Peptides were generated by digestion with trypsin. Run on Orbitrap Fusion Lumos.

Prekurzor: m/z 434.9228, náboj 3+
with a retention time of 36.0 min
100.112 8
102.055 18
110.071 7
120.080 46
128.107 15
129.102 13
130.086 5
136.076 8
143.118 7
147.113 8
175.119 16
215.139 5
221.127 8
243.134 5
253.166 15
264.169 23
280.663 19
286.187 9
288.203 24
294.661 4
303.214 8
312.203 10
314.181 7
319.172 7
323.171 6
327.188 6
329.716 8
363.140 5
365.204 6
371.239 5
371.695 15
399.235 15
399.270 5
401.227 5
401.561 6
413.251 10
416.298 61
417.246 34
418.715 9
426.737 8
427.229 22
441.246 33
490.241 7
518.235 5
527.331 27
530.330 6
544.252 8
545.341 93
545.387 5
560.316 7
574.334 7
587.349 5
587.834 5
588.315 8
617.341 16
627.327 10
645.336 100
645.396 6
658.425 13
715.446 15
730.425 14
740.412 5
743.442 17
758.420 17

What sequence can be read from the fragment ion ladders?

Converting the precursor at m/z 434.9228 (3+) to neutral mass gives 1301.747 Da.

y series (read from the C-terminus; start 19.018, water plus a proton):
y1 147.113: +128.095 = K
y2 303.214: +156.101 = R
y3 416.298: +113.084 = L/I
y4 545.341: +129.043 = E
y5 658.425: +113.084 = L/I
y6 715.446: +57.021 = G
What remains between the final y ion and the whole peptide (MH+)? 587.31 = an open gap

From the N-terminus, the b series, with one proton (1.007) as its origin:
b(n) 312.203: +311.196 = an open gap
b(n) 441.246: +129.043 = E
b(n) 588.315: +147.069 = F
b(n) 645.336: +57.021 = G
b(n) 758.420: +113.084 = L/I

These steps get as far as [311.196 Da]EFGLELRK, leaving the gaps open. L is written for L/I.

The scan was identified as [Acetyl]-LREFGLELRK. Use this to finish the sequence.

The gap of 311.196 is [Acetyl]-LR, calculated 311.196.
Total: 1301.746 Da calculated, 1301.747 Da from the precursor.

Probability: 0.90
Peaks accounted for:
102.055,immonium E
120.080,immonium F
128.107,a1
129.102,y1-H2O
130.086,y1-NH3
147.113,y1
215.139,int LE-CO
221.127,b3++
243.134,int LE
264.169,y4-H2O++
286.187,y2-NH3
294.661,b4++
303.214,y2
312.203,b2
323.171,b5++
329.716,y5++
399.235,int ELR
399.270,y3-NH3
413.251,a3
416.298,y3
441.246,b3
490.241,int REFG
527.331,y4-H2O
545.341,y4
560.316,a4
574.334,y9++
588.315,b4
617.341,a5
627.327,b5-H2O
645.336,b5
658.425,y5
715.446,y6
730.425,a6
740.412,b6-H2O
758.420,b6